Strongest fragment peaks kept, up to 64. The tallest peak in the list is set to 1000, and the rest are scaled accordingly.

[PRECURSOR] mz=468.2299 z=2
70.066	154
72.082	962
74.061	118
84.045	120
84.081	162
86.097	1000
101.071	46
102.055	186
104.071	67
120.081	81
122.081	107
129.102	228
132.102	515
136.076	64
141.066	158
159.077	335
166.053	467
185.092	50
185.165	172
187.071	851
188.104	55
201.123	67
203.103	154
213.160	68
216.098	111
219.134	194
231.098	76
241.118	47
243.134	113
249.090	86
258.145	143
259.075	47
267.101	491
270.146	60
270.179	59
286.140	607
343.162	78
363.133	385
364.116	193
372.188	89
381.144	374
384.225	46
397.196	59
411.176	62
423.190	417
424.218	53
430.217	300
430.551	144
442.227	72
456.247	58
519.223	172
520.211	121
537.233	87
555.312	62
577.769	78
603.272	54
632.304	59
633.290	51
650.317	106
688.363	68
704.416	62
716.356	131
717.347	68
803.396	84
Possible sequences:
- GEVIGVNTM(+15.99), 99%
Modified residues: oxidation on M9 | Formula: C38H66N10O15S | Error: +2.4 ppm | Share of listed intensity explained: 66% | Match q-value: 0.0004 | Measured neutral mass: 934.445 Da | Order taken from the database: G1-E2
What each peak is: 166.053 y1 | 267.101 y2 | 381.144 y3 | 537.233 y5 | 650.317 y6 | 187.071 b2 | 286.140 b3 | 456.247 b5 | 555.312 b6 | 203.103 y2-CH4SO | 249.090 y2-H2O | 363.133 y3-H2O | 364.116 y3-NH3 | 519.223 y5-H2O | 520.211 y5-NH3 | 632.304 y6-H2O | 633.290 y6-NH3 | 159.077 a2 | 258.145 a3 | 185.165 internal VI-CO | 188.104 internal NT-CO | 213.160 internal VI | 216.098 internal NT | 270.179 internal VIG | 372.188 internal GVNT | 384.225 internal IGVN | 72.082 imm(V) | 74.061 imm(T) | 84.045 imm(E-H2O) | 86.097 imm(L/I) | 102.055 imm(E)

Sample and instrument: The sample comes from Homo sapiens. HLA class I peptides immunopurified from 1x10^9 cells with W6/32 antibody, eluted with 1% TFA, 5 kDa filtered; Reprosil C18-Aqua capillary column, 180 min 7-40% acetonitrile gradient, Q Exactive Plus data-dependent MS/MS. Sample conditions: strain: HMy2.C1R transfected with HLA-B*40:02; material: B lymphoblastoid cells; extract: HLA class I-bound peptides (W6/32 immunoaffinity, acid elution). Enzyme field: none; sample not digested. MS2 fragmentation method: HCD.